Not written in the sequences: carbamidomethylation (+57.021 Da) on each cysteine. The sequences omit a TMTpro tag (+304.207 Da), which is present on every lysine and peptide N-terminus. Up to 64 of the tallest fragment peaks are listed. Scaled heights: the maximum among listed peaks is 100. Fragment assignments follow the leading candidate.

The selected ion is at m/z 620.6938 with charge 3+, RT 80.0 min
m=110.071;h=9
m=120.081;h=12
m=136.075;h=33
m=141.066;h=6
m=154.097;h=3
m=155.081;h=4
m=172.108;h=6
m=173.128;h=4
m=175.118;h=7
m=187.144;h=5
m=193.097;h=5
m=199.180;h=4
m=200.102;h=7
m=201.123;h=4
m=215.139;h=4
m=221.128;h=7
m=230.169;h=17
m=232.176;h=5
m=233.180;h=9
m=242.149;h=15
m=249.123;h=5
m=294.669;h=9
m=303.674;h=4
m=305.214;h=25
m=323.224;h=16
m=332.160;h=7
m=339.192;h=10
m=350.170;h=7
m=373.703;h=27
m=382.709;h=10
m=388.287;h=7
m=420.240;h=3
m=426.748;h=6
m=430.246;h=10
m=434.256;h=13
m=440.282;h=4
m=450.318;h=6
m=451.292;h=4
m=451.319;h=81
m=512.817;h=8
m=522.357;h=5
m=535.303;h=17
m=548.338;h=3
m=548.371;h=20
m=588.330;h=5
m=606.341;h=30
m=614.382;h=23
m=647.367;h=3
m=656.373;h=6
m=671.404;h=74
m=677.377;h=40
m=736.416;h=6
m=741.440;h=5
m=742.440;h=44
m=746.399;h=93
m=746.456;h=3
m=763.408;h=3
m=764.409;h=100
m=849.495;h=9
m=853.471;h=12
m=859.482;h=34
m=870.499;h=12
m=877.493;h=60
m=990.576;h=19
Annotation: 451.319 y1 +K; 614.382 y2 +Y; 671.404 y3 +G; 742.440 y4 +A; 870.499 y5 +Q; 434.256 b1 +E; 535.303 b2 +T; 606.341 b3 +A; 677.377 b4 +A; 764.409 b5 +S; 877.493 b6 +L; 990.576 b7 +L; 853.471 y5-NH3; 588.330 b3-H2O; 746.399 b5-H2O; 859.482 b6-H2O; 736.416 a5; 849.495 a6; 172.108 internal-QA-CO; 173.128 internal-SL-CO; 200.102 internal-QA; 201.123 internal-SL; 242.149 internal-LQ; 136.075 imm Y; 305.214 whole tag
Plausible peptides:
  ETAASLLQAGYK, 0.99
Mods: only the fixed ones | Chemical formula: C71[13C]14H140N16[15N]4O25 | Theoretical neutral mass: 1859.0650 Da | Backbone bonds with an ion: 11 of 11 | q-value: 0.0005 | Protein match: Prothrombin (F2, P00734) | Residues: 487-498 | Organism: Homo sapiens | Order not fixed by the main ion series: none

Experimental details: The sample comes from Homo sapiens. The sample was digested using trypsin. Acquisition: HCD on Orbitrap Exploris 480.